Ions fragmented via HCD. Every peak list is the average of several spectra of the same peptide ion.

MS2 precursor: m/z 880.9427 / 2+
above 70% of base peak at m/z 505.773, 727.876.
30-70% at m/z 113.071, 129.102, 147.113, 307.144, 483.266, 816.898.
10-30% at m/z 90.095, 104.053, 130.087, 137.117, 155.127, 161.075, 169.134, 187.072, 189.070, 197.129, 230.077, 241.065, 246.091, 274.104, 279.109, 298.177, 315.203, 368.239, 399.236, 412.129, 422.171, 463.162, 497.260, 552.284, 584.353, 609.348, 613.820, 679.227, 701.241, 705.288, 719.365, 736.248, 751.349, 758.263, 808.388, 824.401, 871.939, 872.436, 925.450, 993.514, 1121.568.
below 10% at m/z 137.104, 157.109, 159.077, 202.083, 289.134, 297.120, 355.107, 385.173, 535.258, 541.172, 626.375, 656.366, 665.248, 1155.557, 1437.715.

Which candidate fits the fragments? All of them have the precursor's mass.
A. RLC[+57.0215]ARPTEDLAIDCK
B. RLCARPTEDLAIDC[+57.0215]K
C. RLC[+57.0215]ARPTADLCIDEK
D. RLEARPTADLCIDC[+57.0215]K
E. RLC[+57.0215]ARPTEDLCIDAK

The answer is RLEARPTADLCIDC[+57.0215]K, option D. The number of matched b and y ions is 1 for A, 8 for B, 1 for C, 10 for D and 1 for E.

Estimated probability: 99%
Peaks accounted for: y1-H2O = 129.102, y1-NH3 = 130.087, y1 = 147.113, y2-H2O = 289.134, y2 = 307.144, int PTAD = 385.173, b3 = 399.236, y3 = 422.171, b9-NH3^2+ = 497.260, b9^2+ = 505.773, y4 = 535.258, b5-NH3 = 609.348, b11^2+ = 613.820, b5 = 626.375, b13-NH3^2+ = 719.365, b13^2+ = 727.876, y6 = 751.349, p-H2O^2+ = 871.939, p-NH3^2+ = 872.436, b9-NH3 = 993.514, b13-NH3 = 1437.715